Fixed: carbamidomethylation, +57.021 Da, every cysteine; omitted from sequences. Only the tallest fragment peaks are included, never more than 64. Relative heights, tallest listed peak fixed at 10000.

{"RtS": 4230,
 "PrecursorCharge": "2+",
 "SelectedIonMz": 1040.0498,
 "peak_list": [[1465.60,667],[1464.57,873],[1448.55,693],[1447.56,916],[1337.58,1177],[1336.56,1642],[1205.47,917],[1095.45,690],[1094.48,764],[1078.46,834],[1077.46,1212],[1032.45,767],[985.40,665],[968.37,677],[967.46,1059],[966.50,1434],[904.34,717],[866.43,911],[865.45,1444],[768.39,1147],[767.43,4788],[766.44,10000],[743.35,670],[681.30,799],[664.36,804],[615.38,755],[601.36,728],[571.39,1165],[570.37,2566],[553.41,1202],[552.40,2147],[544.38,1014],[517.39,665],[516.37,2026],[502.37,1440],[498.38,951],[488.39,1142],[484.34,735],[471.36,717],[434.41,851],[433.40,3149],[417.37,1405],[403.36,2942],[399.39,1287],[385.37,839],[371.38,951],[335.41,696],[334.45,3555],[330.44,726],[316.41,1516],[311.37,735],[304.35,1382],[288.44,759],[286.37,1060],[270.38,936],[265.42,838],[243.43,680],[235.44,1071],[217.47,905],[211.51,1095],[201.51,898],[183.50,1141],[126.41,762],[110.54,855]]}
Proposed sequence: ISSEVVQNQQTVPVHPLGF
Match probability: 0.99
Other contenders: none found
Theoretical neutral mass: 2078.0797 Da
Mass error: +2.6 ppm
Intensity explained: 53%
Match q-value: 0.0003
Neutral mass: 2078.085 Da
Order not fixed by the main ion series: I1-S3, N8-Q9, P13-V14, P16-F19
Peak assignments: 270.38 is b3-H2O | 288.44 is b3 | 399.39 is b4-H2O | 417.37 is b4 | 433.40 is y4 | 434.41 is y4 13C | 488.39 is a5 | 498.38 is b5-H2O | 516.37 is b5 | 517.39 is b5 13C | 552.40 is y5-H2O | 570.37 is y5 | 571.39 is y5 13C | 615.38 is b6 | 743.35 is b7 | 766.44 is y7 | 767.43 is y7 13C | 865.45 is y8 | 866.43 is y8 13C | 966.50 is y9 | 985.40 is b9 | 1094.48 is y10 | 1336.56 is y12 | 1337.58 is y12 13C | 1464.57 is y13 | 1465.60 is y13 13C

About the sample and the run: The sample was prepared from Exaiptasia diaphana. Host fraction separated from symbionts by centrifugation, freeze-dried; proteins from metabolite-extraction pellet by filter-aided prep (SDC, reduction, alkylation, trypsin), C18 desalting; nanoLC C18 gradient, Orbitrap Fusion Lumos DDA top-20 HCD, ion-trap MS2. Sample conditions: material: host tissue fraction (symbionts removed). Enzymatic digestion was performed using trypsin. MS/MS on Orbitrap Fusion Lumos, fragmentation by HCD. MS2 resolution: low (0.5 m/z tolerance).